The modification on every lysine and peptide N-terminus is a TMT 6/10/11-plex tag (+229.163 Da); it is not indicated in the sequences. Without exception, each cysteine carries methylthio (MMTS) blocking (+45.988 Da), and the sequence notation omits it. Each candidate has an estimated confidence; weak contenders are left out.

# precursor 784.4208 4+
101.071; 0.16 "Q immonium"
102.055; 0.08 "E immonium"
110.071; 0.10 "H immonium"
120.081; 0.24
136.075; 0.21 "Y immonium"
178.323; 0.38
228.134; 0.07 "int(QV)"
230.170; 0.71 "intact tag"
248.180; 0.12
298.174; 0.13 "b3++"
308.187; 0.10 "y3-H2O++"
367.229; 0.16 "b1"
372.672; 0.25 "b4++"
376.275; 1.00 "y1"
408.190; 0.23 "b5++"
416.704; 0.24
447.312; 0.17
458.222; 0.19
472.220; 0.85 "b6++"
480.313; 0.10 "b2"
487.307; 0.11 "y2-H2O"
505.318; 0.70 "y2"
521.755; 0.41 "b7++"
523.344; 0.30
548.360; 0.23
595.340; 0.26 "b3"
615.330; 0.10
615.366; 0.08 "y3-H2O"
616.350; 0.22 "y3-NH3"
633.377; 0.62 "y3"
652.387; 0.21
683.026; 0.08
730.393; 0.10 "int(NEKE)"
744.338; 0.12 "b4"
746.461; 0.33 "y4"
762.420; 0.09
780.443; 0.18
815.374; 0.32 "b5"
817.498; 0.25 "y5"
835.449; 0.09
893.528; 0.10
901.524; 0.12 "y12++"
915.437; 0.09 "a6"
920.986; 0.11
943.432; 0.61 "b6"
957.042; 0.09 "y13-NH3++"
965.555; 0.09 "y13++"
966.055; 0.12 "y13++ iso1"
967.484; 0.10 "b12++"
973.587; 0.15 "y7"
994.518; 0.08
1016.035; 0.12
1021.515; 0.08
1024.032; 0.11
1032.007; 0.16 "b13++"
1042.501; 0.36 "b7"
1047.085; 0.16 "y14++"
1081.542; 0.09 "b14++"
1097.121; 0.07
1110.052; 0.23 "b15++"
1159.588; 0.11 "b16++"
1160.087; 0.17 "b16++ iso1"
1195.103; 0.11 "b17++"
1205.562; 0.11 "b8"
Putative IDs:
#1 HIDCAQVYQNEKEVGVALQEK (99%)
Modifications: only the fixed ones | Molecular formula: C128[13C]12H227N32[15N]3O41S2 | Monoisotopic mass: 3133.6509 Da | Bond coverage: 18 of 20 | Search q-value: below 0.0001 | Protein: Aldo-keto reductase family 1 member B1 (Akr1b1, P45376) | Protein positions: 42-62 | Organism: Mus musculus | Measured neutral mass: 3133.654 Da | Order taken from the database: N10-K12

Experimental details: The sample under study is from Mus musculus. Enzymatic digestion was performed using trypsin. MS used: Orbitrap Fusion Lumos.